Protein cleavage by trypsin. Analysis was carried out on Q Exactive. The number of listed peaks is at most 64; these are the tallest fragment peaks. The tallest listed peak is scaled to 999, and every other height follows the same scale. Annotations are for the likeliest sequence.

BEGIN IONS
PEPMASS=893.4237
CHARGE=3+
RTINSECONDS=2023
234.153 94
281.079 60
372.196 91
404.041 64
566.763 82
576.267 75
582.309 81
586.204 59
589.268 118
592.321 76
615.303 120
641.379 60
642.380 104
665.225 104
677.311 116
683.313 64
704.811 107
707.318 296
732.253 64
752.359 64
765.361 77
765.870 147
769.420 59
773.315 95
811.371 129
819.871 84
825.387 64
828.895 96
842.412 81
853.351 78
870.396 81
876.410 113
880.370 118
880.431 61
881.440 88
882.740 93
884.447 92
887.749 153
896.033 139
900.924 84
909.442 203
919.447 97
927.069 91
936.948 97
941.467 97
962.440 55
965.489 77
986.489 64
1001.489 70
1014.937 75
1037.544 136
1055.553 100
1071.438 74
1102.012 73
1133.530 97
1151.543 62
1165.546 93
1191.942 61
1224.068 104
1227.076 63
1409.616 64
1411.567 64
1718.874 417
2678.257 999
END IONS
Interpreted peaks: parent = 2678.26; y(6) = 707.32; parent-NH3(3+) = 887.75; b(9)-H2O = 1037.54; y(8)-NH3 = 876.41; y(13)(2+) = 704.81; b(9) = 1055.55; b(17)(2+) = 936.95; b(15)(2+) = 828.90; b(21)(2+) = 1165.55; y(10)-H2O(2+) = 566.76; b(18)(2+) = 986.49; b(5) = 641.38
Best hit: VQWKVDN[Deamidated]ALQSGNSQESVTEQDSK
Est. probability: 30%
Precursor neutral mass: 2677.249 Da